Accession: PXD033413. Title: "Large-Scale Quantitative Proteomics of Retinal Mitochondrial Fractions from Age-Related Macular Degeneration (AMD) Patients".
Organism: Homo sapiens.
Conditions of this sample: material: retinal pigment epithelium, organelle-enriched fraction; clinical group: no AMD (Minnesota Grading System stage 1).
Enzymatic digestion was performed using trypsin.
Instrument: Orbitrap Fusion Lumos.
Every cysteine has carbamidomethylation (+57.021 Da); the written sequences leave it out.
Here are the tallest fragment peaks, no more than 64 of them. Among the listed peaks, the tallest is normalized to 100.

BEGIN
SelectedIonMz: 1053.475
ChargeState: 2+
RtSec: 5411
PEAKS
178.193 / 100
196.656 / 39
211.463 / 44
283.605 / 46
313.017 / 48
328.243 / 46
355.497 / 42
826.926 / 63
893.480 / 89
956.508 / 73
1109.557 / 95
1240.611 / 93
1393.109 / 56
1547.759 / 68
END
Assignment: TDDINSGYMTDGGLNLYTR
Posterior probability: 60%
Annotation:
ion	m/z
y8	893.480
y10	1109.557
y11	1240.611